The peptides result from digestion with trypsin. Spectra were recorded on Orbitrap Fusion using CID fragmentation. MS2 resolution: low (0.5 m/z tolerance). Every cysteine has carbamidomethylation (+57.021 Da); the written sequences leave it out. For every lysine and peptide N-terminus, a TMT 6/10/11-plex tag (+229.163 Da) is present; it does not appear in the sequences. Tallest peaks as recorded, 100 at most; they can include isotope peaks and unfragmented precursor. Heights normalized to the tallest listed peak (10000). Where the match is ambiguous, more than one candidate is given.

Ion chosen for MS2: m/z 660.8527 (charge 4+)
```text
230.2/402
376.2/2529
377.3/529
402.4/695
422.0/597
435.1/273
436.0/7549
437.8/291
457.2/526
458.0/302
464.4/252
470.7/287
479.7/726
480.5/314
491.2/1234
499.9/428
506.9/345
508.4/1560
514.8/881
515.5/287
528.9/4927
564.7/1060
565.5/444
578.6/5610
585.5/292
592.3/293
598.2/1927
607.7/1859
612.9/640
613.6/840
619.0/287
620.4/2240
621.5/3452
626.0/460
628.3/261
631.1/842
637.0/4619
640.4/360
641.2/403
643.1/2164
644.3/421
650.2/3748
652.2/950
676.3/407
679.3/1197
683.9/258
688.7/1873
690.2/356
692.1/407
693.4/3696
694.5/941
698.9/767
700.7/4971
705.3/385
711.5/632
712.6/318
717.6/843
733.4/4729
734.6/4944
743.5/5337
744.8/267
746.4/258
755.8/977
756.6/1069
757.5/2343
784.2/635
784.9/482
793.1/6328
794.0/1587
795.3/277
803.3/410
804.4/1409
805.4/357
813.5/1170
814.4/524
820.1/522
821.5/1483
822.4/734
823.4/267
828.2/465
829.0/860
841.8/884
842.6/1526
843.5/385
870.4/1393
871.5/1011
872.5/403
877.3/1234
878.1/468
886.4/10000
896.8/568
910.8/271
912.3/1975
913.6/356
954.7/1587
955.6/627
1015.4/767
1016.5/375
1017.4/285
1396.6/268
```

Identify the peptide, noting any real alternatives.
LNYIHWVEDLIGHQDSDK
Probability correct: 0.99
Other possibilities: none in contention

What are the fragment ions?
376.2: y1
377.3: y1 iso1
436.0: b5(2+)
457.2: b2
491.2: y2
508.4: y7(2+)
528.9: b6(2+) or y12(3+)
578.6: b7(2+) or y3
592.3: a3
607.7: b13(3+)
620.4: b3
621.5: y9(2+)
637.0: y14(3+)
643.1: b8(2+)
650.2: b14(3+)
676.3: y4-NH3
679.3: y10(2+)
688.7: b15(3+)
693.4: y4
694.5: y4 iso1
700.7: b9(2+)
717.6: b16(3+)
733.4: b4
743.5: y11(2+)
755.8: b17(3+)
793.1: y12(2+)
804.4: y5-NH3 or b11-H2O(2+)
813.5: b11(2+)
821.5: y5
822.4: y5 iso1
841.8: b12(2+)
870.4: b5
886.4: y13(2+)
954.7: y14(2+)
1015.4: y7
1016.5: y7 iso1

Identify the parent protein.
RNA N(6)-adenosine-methyltransferase METTL16 (METTL16, Q86W50), residues 83 to 100.

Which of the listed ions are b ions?
b2, b3, b4, b5, b8, b9, b11, b12, b13, b14, b15, b16 and b17.